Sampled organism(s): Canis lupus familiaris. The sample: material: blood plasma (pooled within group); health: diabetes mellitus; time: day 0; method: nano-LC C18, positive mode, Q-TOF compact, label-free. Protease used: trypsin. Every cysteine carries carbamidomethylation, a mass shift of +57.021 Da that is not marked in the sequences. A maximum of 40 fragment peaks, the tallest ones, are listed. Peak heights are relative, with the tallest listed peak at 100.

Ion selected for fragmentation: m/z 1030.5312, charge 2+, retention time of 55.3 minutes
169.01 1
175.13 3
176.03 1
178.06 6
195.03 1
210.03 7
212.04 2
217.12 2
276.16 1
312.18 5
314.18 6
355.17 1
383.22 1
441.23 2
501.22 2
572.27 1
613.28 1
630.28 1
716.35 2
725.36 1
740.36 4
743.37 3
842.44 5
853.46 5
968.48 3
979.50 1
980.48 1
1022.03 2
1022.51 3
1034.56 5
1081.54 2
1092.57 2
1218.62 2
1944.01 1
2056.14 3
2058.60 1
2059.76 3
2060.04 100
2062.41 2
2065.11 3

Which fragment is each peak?
y1+: 175.13
y2+: 312.18
b4-H2O+: 355.17
y3+: 441.23
y4+: 572.27
b6+: 630.28
b7-H2O+: 725.36
y6+: 740.36
b7+: 743.37
b8+: 842.44
y7+: 853.46
y8+: 968.48
b9+: 979.50
b9+ M+1: 980.48
prec-NH3++: 1022.03
y9+: 1081.54
b10+: 1092.57
y10+: 1218.62
prec+: 2060.04

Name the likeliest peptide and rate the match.
DGVTQELVHLDLPAMEHR, firm, 99%

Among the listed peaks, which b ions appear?
b6, b7, b8, b9 and b10.

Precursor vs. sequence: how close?
The calculated m/z is 1030.5151, so the error is +15.6 ppm.

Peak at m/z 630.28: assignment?
Peak m/z 630.28 -> b6+: the first 6 residues (DGVTQE), charge 1+.

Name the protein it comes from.
Alpha-1-B glycoprotein (A1BG, A0A8I3MIF9), residues 154 to 171.